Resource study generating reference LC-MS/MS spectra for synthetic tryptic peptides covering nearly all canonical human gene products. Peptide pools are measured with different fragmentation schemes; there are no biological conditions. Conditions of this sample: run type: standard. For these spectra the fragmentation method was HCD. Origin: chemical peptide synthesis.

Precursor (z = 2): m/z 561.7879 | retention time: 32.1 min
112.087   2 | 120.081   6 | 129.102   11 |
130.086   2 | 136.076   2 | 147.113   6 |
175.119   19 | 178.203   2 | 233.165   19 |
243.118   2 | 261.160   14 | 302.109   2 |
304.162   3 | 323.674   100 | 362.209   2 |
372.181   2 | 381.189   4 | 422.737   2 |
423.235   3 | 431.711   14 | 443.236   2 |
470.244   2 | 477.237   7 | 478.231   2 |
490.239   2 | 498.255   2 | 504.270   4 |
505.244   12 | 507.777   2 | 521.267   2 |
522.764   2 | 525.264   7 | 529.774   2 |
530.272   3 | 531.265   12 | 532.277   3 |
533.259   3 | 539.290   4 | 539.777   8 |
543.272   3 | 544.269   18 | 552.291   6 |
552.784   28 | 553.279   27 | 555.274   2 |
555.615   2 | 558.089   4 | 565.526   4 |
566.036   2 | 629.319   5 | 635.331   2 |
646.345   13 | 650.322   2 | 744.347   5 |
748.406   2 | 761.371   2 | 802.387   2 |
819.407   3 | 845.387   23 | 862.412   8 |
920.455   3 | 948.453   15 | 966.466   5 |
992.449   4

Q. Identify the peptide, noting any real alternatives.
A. LFTDWRER
Probability correct: 99%

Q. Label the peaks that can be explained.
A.
  323.674 y4²⁺
  552.784 parent-H2O²⁺
  553.279 parent-NH3²⁺
  845.387 y6-NH3
  175.119 y1
  233.165 a2
  948.453 b7
  431.711 y6²⁺
  261.160 b2
  646.345 y4
  505.244 y7²⁺
  862.412 y6
  477.237 b4
  120.081 Imm-F
  744.347 y5-NH3
  629.319 y4-NH3
  381.189 y5²⁺
  992.449 y7-NH3
  304.162 y2
  819.407 b6
  761.371 y5
  362.209 b3
  802.387 b6-NH3
  443.236 y3-NH3
  112.087 Imm-R-NH3
  372.181 y5-H2O²⁺

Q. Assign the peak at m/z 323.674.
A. The peak at m/z 323.674 belongs to y4²⁺, i.e. the last 4 residues (WRER), charge 2+.